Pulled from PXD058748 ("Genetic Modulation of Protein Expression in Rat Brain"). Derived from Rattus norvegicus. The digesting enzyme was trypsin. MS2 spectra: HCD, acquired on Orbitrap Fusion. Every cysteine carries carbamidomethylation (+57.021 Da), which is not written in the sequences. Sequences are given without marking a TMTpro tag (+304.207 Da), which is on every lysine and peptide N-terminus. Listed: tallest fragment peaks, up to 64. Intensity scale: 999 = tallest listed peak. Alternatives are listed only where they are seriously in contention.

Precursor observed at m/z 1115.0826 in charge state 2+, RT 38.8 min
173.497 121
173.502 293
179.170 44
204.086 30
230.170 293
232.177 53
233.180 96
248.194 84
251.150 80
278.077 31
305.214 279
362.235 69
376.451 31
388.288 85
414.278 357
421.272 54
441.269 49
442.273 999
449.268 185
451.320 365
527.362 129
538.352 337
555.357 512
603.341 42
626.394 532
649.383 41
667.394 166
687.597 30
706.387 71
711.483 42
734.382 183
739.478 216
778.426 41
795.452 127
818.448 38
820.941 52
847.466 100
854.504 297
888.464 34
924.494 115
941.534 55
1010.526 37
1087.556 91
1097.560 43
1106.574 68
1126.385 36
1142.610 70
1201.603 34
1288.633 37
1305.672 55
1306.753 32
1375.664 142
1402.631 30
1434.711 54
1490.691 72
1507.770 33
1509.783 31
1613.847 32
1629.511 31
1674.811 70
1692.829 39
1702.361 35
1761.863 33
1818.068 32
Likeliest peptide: HLAIDSSNYEQESK - confident
PTMs: only the fixed ones; Calculated monoisotopic mass: 2228.1570 Da; Error: -2.9 ppm; Share of listed intensity explained: 67%; Cleavages seen: 13 of 13; From protein: Metabotropic glutamate receptor 3 (Grm3, P31422); Location: 376-389; Precursor neutral mass: 2228.151 Da; Residues the ladder does not order: none
Peaks accounted for:
442.273 b_1
626.394 b_3
555.357 b_2
451.320 y_1
414.278 a_1
538.352 y_2
854.504 b_5
305.214 cleaved tag
739.478 b_4
667.394 y_3
1375.664 y_9
527.362 a_2
795.452 y_4
924.494 y_5
1087.556 y_6
1490.691 y_10
1674.811 y_12
1142.610 b_8
1106.574 prec-NH3 2+
941.534 b_6
1305.672 b_9
1434.711 b_10
711.483 a_4
778.426 y_4-NH3
649.383 y_3-H2O
1288.633 y_8
1201.603 y_7